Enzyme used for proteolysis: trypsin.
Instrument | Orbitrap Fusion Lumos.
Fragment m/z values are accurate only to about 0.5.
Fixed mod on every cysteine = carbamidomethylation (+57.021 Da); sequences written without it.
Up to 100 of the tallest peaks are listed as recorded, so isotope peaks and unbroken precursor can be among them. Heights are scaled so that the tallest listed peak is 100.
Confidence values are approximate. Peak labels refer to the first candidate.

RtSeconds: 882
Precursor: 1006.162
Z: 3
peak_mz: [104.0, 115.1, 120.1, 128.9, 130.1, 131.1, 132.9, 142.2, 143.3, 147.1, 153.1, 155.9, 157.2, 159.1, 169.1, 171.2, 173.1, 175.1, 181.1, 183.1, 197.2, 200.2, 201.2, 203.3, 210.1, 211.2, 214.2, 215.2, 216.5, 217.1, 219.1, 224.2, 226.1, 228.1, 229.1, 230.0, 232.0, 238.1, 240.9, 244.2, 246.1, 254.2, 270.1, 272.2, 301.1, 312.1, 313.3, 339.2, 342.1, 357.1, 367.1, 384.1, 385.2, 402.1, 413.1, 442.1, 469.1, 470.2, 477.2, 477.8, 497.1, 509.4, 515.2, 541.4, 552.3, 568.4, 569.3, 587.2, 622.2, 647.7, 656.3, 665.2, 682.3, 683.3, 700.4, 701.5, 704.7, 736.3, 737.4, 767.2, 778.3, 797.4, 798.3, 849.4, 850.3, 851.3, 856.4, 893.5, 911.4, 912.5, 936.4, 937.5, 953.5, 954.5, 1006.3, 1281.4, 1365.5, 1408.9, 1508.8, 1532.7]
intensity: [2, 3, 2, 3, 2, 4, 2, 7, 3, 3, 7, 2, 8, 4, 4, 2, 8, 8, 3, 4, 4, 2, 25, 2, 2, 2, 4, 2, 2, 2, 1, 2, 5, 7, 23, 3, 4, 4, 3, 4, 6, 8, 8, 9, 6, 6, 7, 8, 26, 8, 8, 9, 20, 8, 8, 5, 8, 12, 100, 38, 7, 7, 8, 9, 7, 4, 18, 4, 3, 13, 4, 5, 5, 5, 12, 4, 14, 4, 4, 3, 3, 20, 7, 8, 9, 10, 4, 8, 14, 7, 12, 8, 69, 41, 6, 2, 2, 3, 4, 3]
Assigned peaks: 175.1: y1 +R | 272.2: y2 +P | 385.2: y3 +L | 700.4: y5 +WE | 953.5: y7 +PR | 477.2: y7²⁺ | 647.7: y10²⁺ +PED | 704.7: y11²⁺ +L | 850.3: y13²⁺ +YE | 1408.9: y25²⁺ | 201.2: b2 +LS | 157.2: y1-H2O | 254.2: y2-H2O | 682.3: y5-H2O | 936.4: y7-NH3 | 183.1: b2-H2O | 270.1: b3-H2O | 357.1: b4-H2O | 515.2: b6-H2O | 173.1: a2 | 104.0: M immonium | 159.1: W immonium | 701.5: y5 13C | 937.5: y7-NH3 13C | 954.5: y7 13C
Best candidate: LSSSGTPMLAGVSEYELPEDPRWELPR (strong, 90%)
Modifications: none
Share of listed intensity explained: 47%
Bond coverage: 9 of 26
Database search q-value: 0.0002
Residues whose order the peaks leave open: L1-S2, S3-E14, Y15-E16, P18-D20, P21-R22, W23-E24